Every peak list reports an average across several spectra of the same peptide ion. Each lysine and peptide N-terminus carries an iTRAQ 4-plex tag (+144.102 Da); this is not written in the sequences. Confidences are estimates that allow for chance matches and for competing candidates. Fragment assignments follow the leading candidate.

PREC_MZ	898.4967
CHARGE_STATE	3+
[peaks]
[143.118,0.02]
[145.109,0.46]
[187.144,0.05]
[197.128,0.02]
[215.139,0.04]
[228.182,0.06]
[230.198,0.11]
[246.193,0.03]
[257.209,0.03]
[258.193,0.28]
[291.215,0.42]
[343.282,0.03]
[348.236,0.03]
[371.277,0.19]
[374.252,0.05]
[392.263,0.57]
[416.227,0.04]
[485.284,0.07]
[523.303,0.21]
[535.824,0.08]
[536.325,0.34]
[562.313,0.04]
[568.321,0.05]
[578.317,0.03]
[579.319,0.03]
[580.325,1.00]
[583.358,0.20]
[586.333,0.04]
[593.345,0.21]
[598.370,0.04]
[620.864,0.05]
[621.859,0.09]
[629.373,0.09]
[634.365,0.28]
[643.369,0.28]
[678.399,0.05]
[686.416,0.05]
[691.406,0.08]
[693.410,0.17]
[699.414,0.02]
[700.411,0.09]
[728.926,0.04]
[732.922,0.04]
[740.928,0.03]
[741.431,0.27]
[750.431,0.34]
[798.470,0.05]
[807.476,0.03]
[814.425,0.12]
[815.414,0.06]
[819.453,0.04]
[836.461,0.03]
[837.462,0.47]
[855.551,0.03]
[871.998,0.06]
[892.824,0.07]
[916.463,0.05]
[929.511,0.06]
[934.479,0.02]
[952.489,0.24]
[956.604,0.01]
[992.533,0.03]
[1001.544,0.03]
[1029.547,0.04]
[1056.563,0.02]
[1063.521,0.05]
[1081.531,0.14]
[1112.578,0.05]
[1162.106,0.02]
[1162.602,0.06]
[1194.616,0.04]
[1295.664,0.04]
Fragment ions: 145.109 is tag ion; 187.144 is int(TL-CO); 197.128 is int(TL-H2O); 215.139 is int(TL); 230.198 is a1; 258.193 is b1; 291.215 is y1; 343.282 is a2; 371.277 is b2; 374.252 is y2-H2O; 392.263 is y2; 485.284 is int(PDK); 523.303 is y3; 535.824 is b7^2+; 562.313 is y4-H2O; 580.325 is y4; 583.358 is b4; 586.333 is int(PDKT); 598.370 is int(IPDK); 634.365 is b9-H2O^2+; 643.369 is b9^2+; 691.406 is b10-NH3^2+; 693.410 is y5; 741.431 is b11-H2O^2+; 750.431 is y6; 798.470 is b12-NH3^2+; 814.425 is int(PDKTNN); 819.453 is y7-H2O; 837.462 is y7; 855.551 is b5; 892.824 is prec-NH3^3+; 934.479 is y8-H2O; 952.489 is y8; 956.604 is b6; 992.533 is b16-NH3^2+; 1063.521 is y9-H2O; 1081.531 is y9; 1162.106 is y19^2+; 1162.602 is y19^2+ 13C; 1194.616 is y10; 1295.664 is y11
Candidate: IIPDKTNNTLTIEDSGIGMTK, 99%
Molecular formula: C108[13C]9H201N28[15N]3O38S | Calculated mass: 2692.4683 Da | Explained intensity: 78% | Bonds covered: 18 of 20

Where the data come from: The origin of the sample is Plasmodium falciparum. Tandem mass spectra were obtained by HCD.